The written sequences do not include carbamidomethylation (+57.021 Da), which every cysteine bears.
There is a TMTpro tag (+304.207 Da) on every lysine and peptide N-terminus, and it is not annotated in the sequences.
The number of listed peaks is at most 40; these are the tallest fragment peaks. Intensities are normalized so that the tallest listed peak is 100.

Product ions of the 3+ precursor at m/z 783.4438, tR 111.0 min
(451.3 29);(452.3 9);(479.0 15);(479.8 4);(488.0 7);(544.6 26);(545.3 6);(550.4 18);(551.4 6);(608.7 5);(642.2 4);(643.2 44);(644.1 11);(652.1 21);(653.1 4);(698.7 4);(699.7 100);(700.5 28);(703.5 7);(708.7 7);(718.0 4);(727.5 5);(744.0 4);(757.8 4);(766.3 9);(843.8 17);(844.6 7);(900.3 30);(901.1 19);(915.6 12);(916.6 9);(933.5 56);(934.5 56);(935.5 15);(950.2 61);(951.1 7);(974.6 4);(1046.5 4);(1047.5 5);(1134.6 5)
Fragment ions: y8 (933.5) | y9 +I (1046.5) | b7 (974.6) | b8++ +I (544.6) | b9++ +Q (608.7) | b10++ +S (652.1) | b11++ +I (708.7) | y8-H2O (915.6) | b10-H2O++ (643.2) | b11-H2O++ (699.7)
Shortlist: {"LAEAVSVIQSIPIFNETGR": "tentative"}
Observed mass: 2347.310 Da

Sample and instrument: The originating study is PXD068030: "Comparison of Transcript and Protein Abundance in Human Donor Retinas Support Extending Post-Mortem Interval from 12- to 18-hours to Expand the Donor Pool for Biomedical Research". Sampled organism(s): Homo sapiens. The sample: material: retina (macular punch inferior to fovea); mixed in multiplex: post-mortem interval 12 h and 18 h, 7 donors; fraction: high pH fraction 35% acetonitrile. For digestion, trypsin was used. Measured on Orbitrap Eclipse (CID). Fragment m/z values are accurate only to about 0.5.